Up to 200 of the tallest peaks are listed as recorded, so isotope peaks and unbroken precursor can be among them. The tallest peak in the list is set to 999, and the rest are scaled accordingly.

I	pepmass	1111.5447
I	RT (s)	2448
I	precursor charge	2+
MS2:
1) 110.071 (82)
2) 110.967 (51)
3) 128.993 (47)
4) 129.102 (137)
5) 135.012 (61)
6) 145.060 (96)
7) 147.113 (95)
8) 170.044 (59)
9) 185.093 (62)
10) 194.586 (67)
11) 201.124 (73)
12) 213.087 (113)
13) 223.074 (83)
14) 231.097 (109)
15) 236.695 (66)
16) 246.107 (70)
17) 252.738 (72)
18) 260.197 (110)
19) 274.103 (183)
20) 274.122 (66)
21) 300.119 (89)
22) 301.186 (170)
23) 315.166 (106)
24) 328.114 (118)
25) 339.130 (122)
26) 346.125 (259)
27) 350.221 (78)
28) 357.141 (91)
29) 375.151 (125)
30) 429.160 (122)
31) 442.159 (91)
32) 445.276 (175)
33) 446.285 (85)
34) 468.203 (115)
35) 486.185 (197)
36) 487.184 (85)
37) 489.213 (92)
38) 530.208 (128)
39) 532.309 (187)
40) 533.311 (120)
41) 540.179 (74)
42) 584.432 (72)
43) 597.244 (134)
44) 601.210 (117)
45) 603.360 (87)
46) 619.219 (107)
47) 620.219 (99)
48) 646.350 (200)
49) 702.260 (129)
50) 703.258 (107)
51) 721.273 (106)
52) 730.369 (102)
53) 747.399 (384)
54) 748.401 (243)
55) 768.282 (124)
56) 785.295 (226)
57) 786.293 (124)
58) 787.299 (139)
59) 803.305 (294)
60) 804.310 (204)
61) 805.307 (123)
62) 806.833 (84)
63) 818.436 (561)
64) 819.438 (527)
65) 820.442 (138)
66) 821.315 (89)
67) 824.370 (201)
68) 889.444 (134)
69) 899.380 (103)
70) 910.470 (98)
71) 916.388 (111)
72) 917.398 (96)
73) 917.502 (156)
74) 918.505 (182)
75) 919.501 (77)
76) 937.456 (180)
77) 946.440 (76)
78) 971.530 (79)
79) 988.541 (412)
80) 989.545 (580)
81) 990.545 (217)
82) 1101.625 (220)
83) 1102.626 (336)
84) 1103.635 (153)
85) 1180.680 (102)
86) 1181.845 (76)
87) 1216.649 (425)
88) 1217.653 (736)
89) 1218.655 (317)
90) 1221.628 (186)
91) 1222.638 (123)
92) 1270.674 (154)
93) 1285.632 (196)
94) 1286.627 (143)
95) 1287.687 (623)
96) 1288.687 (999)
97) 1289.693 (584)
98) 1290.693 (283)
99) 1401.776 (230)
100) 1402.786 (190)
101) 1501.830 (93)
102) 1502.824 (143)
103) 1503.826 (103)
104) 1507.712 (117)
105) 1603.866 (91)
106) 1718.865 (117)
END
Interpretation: SGETEDTTIADIAVATNSGQIK via the M+1 peak
How sure: 0.90
Modified residues: none
Molecular formula: C91H153N25O39
Observed mass: 2221.075 Da (M+1 peak)
Residues the ladder does not order: S1-G2, E5-D6, G19-Q20
Fragment assignments:
y1-H2O 129.102
b2 145.060
y1 147.113
a3 246.107
y2 260.197
b3 274.103
internal TED-H2O 328.114
internal TED 346.125
b4-H2O 357.141
b4 375.151
y4 445.276
b5-H2O 486.185
b5-H2O isotope 487.184
y5 532.309
y5 isotope 533.311
b6-H2O 601.210
b6 619.219
b6 isotope 620.219
y6 646.350
b7-H2O 702.260
b7-H2O isotope 703.258
y7-NH3 730.369
y7 747.399
y7 isotope 748.401
b8-H2O 803.305
b8-H2O isotope 804.310
b8-H2O 2nd isotope 805.307
y8 818.436
y8 isotope 819.438
y8 2nd isotope 820.442
b8 821.315
b9-H2O 916.388
b9-H2O isotope 917.398
y9 917.502
y9 isotope 918.505
y9 2nd isotope 919.501
y10 988.541
y10 isotope 989.545
y10 2nd isotope 990.545
y11 1101.625
y11 isotope 1102.626
y11 2nd isotope 1103.635
y12 1216.649
y12 isotope 1217.653
y12 2nd isotope 1218.655
y13 1287.687
y13 isotope 1288.687
y13 2nd isotope 1289.693
y13 3rd isotope 1290.693
y15 1501.830
y15 isotope 1502.824
y15 2nd isotope 1503.826

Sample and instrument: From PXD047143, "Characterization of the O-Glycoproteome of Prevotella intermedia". The sample under study is from Prevotella intermedia ATCC 25611 = DSM 20706. Peptides were generated by digestion with trypsin. Measured on Orbitrap Fusion Lumos.